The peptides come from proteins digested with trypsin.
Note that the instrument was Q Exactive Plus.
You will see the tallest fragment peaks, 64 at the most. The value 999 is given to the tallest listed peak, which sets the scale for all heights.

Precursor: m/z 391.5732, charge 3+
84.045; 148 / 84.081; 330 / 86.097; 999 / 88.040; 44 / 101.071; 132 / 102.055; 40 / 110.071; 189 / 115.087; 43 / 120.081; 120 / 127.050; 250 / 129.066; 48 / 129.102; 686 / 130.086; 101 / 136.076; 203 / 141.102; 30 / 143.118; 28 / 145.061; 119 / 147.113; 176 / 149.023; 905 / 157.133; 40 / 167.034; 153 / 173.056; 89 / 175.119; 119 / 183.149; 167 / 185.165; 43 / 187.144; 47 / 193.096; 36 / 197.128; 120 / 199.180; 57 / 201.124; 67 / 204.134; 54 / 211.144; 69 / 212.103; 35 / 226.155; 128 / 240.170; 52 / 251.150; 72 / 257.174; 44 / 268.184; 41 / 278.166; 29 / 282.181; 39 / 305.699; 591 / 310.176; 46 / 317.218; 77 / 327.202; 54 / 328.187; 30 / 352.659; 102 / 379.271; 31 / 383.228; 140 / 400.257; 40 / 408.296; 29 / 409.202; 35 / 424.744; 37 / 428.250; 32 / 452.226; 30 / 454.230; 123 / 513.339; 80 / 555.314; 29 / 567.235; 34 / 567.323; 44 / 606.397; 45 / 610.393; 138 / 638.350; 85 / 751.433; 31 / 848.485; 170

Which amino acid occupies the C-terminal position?
Lysine, K.

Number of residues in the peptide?
The peptide has 11 residues.

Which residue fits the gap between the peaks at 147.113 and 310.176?
The residue matching the gap of 163.063 is tyrosine (Y), residue mass 163.063.

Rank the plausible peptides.
VPKPIALGSYK
Confidence: very strong

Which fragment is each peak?
imm K-NH3 at 84.081 | imm L/I at 86.097 | y1-H2O at 129.102 | y1-NH3 at 130.086 | imm Y at 136.076 | y1 at 147.113 | b2 at 197.128 | b5²⁺ at 268.184 | int PIA at 282.181 | y2 at 310.176 | y8²⁺ at 424.744 | y4 at 454.230 | b6 at 606.397 | y6 at 638.350 | y7 at 751.433 | y8 at 848.485

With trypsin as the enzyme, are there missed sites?
No site was missed.

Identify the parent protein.
protein-ribulosamine 3-kinase (PHATRDRAFT_26375, B7FVD8), residues 20 to 30.

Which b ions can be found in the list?
b2, b5 and b6.

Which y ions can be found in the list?
y1, y2, y4, y6, y7 and y8.